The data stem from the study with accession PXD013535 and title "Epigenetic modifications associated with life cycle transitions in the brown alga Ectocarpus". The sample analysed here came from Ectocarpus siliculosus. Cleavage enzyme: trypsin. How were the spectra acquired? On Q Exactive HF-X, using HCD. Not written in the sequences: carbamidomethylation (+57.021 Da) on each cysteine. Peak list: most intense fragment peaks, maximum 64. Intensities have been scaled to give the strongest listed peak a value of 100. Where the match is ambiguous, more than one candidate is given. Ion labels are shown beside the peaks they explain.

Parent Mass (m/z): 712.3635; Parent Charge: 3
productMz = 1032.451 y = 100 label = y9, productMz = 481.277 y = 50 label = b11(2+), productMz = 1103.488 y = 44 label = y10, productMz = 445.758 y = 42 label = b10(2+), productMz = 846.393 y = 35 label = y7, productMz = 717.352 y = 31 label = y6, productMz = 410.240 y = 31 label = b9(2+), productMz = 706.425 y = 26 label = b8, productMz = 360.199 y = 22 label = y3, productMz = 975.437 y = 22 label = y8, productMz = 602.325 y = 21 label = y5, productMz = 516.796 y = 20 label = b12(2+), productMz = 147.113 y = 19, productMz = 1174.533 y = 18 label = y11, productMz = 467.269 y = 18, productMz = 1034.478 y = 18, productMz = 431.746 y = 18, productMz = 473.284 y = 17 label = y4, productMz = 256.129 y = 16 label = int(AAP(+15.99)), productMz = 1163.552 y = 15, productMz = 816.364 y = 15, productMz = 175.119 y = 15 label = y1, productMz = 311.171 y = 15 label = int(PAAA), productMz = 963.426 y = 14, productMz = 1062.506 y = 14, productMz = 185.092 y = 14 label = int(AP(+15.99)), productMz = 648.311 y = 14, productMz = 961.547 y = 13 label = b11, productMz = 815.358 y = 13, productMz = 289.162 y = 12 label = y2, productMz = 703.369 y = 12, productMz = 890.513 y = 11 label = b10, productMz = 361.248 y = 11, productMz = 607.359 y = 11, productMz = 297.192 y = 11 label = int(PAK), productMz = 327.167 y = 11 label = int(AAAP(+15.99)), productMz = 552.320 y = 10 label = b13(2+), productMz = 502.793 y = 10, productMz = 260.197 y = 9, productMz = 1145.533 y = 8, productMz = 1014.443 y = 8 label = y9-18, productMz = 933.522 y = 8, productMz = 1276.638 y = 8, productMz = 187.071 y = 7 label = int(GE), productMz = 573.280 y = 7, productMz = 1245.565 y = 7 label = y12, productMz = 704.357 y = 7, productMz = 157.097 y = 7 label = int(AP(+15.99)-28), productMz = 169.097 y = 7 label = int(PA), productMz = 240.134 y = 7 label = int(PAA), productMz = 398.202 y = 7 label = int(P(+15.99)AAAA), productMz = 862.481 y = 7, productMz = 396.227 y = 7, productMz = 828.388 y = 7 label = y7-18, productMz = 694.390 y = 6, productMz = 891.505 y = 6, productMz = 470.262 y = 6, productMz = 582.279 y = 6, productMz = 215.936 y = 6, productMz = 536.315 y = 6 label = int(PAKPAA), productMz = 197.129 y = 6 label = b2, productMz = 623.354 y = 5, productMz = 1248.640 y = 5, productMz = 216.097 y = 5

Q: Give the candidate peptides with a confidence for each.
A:
1. VPAKPAAAP(+15.99)AAAAGEEDELANR	fairly high, 90%